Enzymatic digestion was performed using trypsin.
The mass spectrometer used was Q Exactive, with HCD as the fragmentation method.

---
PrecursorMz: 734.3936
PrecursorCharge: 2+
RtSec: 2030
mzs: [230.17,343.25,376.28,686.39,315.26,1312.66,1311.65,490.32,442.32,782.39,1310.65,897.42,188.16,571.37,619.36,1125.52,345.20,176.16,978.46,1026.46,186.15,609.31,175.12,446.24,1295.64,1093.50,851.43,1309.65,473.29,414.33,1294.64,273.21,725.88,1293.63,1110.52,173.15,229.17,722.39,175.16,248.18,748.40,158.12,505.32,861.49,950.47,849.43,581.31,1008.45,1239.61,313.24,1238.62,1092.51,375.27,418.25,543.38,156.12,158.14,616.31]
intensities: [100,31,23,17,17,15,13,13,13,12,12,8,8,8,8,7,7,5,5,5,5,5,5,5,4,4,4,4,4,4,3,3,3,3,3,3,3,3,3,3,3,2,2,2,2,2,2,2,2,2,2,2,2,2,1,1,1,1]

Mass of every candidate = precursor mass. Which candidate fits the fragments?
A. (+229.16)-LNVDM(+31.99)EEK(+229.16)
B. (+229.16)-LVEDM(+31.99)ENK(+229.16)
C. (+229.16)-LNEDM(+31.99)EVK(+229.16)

Option B, (+229.16)-LVEDM(+31.99)ENK(+229.16).

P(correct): 90%
Peak labels: [(230.17, "cleaved tag"), (315.26, "a1"), (343.25, "b1"), (376.28, "y1"), (414.33, "a2"), (442.32, "b2"), (473.29, "y2-17"), (490.32, "y2"), (543.38, "a3"), (571.37, "b3"), (619.36, "y3"), (686.39, "b4"), (725.88, "p-17^2+"), (782.39, "y4"), (849.43, "b5"), (897.42, "y5"), (950.47, "a6"), (978.46, "b6"), (1008.45, "y6-18"), (1026.46, "y6"), (1092.51, "b7"), (1125.52, "y7")]